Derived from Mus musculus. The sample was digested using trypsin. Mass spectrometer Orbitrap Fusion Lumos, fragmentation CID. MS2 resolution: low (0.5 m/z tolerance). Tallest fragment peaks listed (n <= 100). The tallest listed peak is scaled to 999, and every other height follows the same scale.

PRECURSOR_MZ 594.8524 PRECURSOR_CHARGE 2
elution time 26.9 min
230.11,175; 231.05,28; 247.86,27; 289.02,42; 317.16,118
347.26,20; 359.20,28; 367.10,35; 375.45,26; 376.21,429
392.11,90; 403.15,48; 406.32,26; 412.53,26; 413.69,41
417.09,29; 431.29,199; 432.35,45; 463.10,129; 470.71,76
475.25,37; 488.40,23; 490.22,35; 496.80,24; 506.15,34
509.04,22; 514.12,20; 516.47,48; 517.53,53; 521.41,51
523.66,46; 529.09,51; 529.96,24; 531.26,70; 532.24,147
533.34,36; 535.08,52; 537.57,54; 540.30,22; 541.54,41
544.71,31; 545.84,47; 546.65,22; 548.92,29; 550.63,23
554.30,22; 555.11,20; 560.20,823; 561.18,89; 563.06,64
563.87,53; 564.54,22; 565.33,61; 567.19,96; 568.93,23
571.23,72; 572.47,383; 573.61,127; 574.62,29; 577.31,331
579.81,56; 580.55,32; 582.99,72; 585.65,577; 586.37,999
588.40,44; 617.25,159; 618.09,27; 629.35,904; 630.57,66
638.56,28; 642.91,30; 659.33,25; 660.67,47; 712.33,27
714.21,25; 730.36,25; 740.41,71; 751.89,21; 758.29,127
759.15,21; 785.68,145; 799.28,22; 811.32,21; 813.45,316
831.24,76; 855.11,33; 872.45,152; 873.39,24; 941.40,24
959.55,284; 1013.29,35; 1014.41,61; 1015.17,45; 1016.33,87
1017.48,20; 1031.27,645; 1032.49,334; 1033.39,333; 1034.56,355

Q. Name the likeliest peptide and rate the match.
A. [TMT6plex]-SNEGPVK[TMT6plex] (99%)

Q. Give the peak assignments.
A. 629.35: y4; 560.20: b3; 585.65: prec-H2O^2; 376.21: y1; 572.47: y3; 813.45: b6; 431.29: b2; 617.25: b4; 872.45: y6; 532.24: a3; 573.61: y3 13C; 758.29: y5; 317.16: b1; 561.18: b3 13C; 740.41: y5-H2O; 403.15: a2; 432.35: b2 13C; 475.25: y2; 359.20: y1-NH3; 618.09: b4 13C; 873.39: y6 13C; 554.30: y3-H2O; 759.15: y5 13C